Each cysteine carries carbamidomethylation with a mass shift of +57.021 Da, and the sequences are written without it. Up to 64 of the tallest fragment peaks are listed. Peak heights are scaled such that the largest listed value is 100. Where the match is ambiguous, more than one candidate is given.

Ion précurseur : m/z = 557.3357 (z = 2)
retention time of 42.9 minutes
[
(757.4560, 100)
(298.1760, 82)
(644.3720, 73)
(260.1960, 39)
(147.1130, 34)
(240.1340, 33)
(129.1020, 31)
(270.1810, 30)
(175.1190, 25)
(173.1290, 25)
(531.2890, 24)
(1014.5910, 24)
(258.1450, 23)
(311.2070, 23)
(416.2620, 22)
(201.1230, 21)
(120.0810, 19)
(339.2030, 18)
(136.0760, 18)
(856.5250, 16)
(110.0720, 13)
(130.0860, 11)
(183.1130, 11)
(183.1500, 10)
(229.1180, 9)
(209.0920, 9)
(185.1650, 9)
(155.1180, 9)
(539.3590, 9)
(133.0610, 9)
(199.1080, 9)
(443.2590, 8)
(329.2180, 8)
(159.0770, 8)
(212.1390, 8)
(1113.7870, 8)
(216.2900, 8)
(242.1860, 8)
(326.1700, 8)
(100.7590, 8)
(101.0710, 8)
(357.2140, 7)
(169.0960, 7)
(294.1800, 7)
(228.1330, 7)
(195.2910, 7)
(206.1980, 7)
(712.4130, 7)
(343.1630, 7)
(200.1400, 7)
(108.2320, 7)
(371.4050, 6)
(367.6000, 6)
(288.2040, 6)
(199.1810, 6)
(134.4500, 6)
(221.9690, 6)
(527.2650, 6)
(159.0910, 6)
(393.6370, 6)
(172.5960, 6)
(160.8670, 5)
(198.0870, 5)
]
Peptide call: VGTVIIDQLR
Assignment confidence: 0.99
Modifications: none
Chemical formula: C49H88N14O15
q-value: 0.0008
Organism: Mycobacterium tuberculosis
Fragment ions: 101.07 imm(Q) | 129.10 a2 | 175.12 y1 | 240.13 b3-H2O | 258.15 b3 | 288.20 y2 | 329.22 a4 | 339.20 b4-H2O | 357.21 b4 | 416.26 y3 | 531.29 y4 | 644.37 y5 | 757.46 y6 | 856.53 y7 | 1014.59 y9

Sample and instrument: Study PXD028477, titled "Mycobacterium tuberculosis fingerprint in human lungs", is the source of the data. Species listed for the study: Homo sapiens and Mycobacterium tuberculosis H37Rv. The sample: material: exhaled breath condensate; extract: total protein, trypsin digest. Digested with trypsin. The peptides were measured on Q Exactive HF-X.